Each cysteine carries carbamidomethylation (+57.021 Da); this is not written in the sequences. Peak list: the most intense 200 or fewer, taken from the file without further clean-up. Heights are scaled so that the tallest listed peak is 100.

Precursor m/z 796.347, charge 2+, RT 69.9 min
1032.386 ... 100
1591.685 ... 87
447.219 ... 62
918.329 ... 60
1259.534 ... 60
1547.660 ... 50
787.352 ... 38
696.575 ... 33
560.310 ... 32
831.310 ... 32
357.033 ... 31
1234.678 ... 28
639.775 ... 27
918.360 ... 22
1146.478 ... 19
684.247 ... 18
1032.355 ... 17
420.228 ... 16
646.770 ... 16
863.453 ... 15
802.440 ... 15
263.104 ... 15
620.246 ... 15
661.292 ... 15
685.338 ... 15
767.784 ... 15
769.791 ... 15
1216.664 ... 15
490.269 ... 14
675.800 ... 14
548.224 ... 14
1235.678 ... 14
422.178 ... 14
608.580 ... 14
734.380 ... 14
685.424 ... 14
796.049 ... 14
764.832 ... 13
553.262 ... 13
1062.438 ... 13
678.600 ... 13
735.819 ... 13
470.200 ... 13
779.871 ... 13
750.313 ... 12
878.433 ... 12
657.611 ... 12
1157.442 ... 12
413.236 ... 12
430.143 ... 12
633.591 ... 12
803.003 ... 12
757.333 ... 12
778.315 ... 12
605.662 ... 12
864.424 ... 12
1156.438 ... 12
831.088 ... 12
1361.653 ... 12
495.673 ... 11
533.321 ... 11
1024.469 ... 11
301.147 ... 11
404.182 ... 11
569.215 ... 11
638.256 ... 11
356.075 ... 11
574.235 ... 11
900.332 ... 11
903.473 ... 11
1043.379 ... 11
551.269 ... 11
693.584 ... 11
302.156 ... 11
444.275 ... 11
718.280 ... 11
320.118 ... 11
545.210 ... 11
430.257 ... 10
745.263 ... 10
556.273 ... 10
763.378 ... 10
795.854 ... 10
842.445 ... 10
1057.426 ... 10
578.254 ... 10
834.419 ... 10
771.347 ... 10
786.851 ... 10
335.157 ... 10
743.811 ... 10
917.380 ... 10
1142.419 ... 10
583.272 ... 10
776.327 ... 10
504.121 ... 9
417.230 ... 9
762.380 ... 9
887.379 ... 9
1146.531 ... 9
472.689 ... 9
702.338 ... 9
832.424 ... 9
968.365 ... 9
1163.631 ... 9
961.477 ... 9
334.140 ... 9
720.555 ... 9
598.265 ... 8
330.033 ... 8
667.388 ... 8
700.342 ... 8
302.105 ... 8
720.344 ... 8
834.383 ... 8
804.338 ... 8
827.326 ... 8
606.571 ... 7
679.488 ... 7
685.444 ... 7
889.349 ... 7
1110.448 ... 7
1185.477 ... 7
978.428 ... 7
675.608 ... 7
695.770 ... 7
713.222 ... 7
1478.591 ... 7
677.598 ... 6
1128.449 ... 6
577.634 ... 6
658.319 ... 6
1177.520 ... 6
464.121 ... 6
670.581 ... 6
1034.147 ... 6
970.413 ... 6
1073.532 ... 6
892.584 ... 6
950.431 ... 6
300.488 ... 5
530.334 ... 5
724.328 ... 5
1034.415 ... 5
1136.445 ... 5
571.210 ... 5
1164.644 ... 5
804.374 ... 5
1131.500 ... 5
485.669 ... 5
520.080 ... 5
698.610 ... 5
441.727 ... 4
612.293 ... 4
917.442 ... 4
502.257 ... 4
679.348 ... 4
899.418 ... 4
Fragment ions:
422.178: y3 +SCR
569.215: y4 +M(+15.99)
684.247: y5 +D
831.310: y6 +F
918.329: y7 +S
1032.386: y8 +N
646.770: y10^2+ +FL
1478.591: y12 +AD
447.219: b4
560.310: b5 +L
620.246: y5-CH4SO
900.332: y7-H2O
1128.449: y9-NH3
638.256: y10-NH3^2+
695.770: y11-NH3^2+
787.352: parent-H2O^2+
1591.685: parent
334.140: int(ADF)
Potential peptides:
1. IADFLNSFDM(+15.99)SCR (prob. 99%)
Modifications: oxidation on M10
Molecular formula: C67H102N18O23S2
Calculated mass: 1590.6807 Da
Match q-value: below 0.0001
Stretches of unproven order: A2-D3, S11-R13

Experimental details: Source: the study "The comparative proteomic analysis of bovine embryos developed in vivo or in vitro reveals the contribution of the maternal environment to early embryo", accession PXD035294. The sample material stems from Bos taurus. The proteins had been digested by trypsin. These spectra were measured on timsTOF.